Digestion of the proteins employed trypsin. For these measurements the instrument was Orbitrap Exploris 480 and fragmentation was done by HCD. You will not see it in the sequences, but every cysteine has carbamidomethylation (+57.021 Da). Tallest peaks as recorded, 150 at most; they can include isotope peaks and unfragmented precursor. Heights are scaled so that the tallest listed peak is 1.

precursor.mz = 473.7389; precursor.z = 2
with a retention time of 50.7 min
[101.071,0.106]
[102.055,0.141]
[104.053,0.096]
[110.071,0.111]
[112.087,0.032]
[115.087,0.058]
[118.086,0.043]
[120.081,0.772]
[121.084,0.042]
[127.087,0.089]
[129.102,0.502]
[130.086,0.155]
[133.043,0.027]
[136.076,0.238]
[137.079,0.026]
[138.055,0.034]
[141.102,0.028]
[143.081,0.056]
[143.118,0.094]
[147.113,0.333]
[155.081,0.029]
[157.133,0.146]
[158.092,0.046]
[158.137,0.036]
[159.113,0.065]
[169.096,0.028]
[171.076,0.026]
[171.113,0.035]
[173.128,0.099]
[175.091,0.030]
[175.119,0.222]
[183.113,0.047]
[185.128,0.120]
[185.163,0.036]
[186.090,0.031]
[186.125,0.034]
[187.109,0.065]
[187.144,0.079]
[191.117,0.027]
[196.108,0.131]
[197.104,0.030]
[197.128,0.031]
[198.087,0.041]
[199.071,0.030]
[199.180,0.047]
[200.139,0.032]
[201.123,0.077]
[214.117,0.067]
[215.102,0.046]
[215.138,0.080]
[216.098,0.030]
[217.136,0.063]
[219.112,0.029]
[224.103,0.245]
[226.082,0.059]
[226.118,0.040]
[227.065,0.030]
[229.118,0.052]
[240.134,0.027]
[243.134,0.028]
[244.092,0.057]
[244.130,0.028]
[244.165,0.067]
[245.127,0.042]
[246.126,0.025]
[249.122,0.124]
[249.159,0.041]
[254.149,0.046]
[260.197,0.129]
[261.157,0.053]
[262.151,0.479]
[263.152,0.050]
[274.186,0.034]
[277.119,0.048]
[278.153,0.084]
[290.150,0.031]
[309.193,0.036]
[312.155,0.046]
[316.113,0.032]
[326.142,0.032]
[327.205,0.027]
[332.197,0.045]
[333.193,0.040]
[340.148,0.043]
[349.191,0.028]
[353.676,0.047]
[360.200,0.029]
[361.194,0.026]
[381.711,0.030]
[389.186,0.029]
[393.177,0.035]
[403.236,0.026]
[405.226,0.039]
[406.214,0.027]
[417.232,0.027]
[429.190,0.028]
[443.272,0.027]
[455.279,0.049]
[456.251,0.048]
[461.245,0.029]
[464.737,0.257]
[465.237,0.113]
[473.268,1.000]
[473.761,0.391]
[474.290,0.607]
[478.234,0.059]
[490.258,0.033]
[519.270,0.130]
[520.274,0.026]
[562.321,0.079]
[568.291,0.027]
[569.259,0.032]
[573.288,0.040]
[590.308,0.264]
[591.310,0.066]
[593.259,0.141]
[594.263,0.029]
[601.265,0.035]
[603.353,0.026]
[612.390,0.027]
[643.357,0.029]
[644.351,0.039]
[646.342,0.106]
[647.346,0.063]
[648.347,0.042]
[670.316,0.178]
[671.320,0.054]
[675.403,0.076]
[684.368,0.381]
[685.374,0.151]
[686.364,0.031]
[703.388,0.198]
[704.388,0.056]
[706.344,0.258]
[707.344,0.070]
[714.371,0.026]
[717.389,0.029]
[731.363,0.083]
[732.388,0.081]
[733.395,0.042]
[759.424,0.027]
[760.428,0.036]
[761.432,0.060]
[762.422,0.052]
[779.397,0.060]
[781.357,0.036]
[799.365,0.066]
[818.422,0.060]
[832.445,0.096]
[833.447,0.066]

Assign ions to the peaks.
175.119 y1 +R, 274.186 y2 +V, 405.226 y3 +M, 519.270 y4 +N, 590.308 y5 +A, 703.388 y6 +I, 818.422 y7 +D, 244.092 b2 +QD, 158.092 y1-NH3, 573.288 y5-NH3, 686.364 y6-NH3, 226.082 b2-H2O, 227.065 b2-NH3, 340.148 b3-NH3, 101.071 a1, 216.098 a2, 464.737 parent-H2O 2+, 104.053 M immonium, 112.087 R-NH3 immonium, 465.237 parent-H2O 2+ isotope, 520.274 y4 isotope, 591.310 y5 isotope, 704.388 y6 isotope

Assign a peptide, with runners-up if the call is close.
QDIANMVR
Chance of being right: 90%
Other candidates: none in contention

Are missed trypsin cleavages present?
No missed sites.

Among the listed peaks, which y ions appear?
y1, y2, y3, y4, y5, y6 and y7.

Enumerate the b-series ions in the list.
b2.